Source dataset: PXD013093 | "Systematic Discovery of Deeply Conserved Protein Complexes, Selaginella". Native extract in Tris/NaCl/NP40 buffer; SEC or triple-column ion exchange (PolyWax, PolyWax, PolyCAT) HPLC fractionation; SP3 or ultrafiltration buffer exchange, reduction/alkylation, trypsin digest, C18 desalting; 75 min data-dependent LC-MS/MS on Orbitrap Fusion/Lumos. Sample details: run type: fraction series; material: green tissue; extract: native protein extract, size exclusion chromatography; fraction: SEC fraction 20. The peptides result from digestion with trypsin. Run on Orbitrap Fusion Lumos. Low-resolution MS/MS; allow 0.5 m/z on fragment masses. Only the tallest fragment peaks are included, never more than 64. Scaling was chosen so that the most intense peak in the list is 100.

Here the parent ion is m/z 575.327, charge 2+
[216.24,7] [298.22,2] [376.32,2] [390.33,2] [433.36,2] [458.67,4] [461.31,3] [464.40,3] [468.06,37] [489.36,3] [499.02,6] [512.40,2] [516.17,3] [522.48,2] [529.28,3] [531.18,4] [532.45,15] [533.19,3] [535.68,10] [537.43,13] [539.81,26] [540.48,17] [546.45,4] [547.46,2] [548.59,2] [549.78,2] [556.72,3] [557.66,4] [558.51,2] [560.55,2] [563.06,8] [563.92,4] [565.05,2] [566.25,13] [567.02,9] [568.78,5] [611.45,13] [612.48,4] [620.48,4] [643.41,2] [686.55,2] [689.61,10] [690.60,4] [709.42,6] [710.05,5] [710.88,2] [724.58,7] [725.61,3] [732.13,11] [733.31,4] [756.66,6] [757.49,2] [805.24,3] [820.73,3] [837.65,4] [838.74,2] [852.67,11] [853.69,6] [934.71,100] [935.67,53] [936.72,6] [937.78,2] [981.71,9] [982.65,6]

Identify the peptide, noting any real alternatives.
SKPLIFSMAR [almost certain]

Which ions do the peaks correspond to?
- b2, 216.24
- y4, 464.40
- y8(2+), 468.06
- b5-NH3, 522.48
- parent-H2O(2+), 566.25
- y5, 611.45
- y5 isotope, 612.48
- b6, 686.55
- y6, 724.58
- y6 isotope, 725.61
- b7-NH3, 756.66
- b7-NH3 isotope, 757.49
- y7, 837.65
- y7 isotope, 838.74
- y8, 934.71
- y8 isotope, 935.67

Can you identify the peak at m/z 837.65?
Identity of m/z 837.65: y7 - the last 7 residues (LIFSMAR), charge 1+.

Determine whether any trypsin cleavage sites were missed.
Missed sites: 0.

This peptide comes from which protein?
Sucrose synthase (SUS, D8S781), residues 583 to 592.

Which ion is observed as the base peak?
The signal at m/z 934.71 corresponds to y8, namely the last 8 residues (PLIFSMAR), charge 1+.